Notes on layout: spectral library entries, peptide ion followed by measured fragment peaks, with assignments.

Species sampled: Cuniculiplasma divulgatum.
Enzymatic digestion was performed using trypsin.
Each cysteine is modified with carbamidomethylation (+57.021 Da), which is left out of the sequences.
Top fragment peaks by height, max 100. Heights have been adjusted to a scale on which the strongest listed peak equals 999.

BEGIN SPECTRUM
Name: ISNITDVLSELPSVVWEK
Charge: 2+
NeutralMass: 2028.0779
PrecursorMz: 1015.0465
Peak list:
86.09, 59
284.16, 22
315.16, 18
315.16, 22 = b3
383.23, 18 = PSVV internal
400.25, 22
428.25, 63 = b4
462.23, 115 = y3
470.10, 15
529.29, 15 = b5
544.79, 17
561.30, 86 = y4
630.32, 17
631.32, 18
635.82, 18
644.33, 26 = b6
644.33, 38
645.32, 17
653.33, 19
655.78, 15
660.37, 14 = y5
663.83, 33
664.31, 16
671.82, 39
675.35, 20
680.30, 14
681.69, 18
685.36, 126
685.70, 36
686.32, 37
690.34, 18
691.68, 20
692.84, 19
694.68, 20
695.01, 75
696.36, 16
699.83, 23
704.83, 14
717.59, 27
723.34, 19
725.38, 17 = b7-H2O
726.37, 31 = b7-NH3
743.39, 41
743.39, 164 = b7
747.40, 16 = y6
766.41, 22
767.36, 17
773.03, 15
776.69, 15
803.38, 14
812.42, 28
839.45, 17 = b8-NH3
844.46, 999 = y7
856.48, 141 = b8
858.48, 17
879.46, 15
908.43, 14
925.50, 16 = b9-H2O
943.51, 33 = b9
957.54, 24 = y8
957.55, 83
979.51, 27
989.01, 23
1017.55, 103
1018.00, 15
1024.02, 23
1031.03, 14
1035.00, 16
1051.49, 16
1054.02, 26
1054.55, 36 = b10-H2O
1062.00, 25
1071.49, 14
1072.56, 73 = b10
1074.56, 25
1086.59, 37 = y9
1087.59, 50
1095.51, 14
1173.62, 372 = y10
1185.64, 290 = b11
1187.64, 24
1211.96, 14
1212.57, 20
1222.57, 25
1244.65, 443
1246.99, 14
1268.64, 161
1281.66, 38
1282.31, 25
1282.64, 23
1286.71, 310 = y11
1320.68, 19
1323.66, 129
1385.77, 63 = y12
1452.17, 26
1468.79, 15 = b14
1500.79, 35 = y13
1567.86, 48 = b15
1601.85, 204 = y14
2029.09, 524 = precursor
END SPECTRUM
P(correct): 99%

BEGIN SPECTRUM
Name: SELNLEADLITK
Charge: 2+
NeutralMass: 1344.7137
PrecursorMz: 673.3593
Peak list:
169.09, 10
187.14, 48
189.08, 33 = a2
215.14, 16
217.08, 65 = b2
228.13, 16
232.14, 11
240.13, 13
248.16, 20 = y2
274.10, 18
329.18, 19
330.16, 17 = b3
373.17, 15
442.19, 11
444.21, 20 = b4
460.20, 14
474.33, 12 = y4
500.35, 21
595.31, 14
599.42, 14
656.33, 11
660.39, 58 = y6
662.38, 24
663.35, 21
671.53, 11
675.36, 15
680.87, 57
686.46, 65
718.02, 141
718.35, 41
785.53, 18
789.44, 115 = y7
836.45, 35
871.43, 25
882.58, 286
902.52, 68 = y8
937.50, 70
969.61, 85
1016.57, 115 = y9
1050.58, 11
1078.64, 10
1084.64, 43
1155.68, 50
1164.63, 70
1242.71, 16
1345.71, 999 = precursor
END SPECTRUM
P(correct): 99%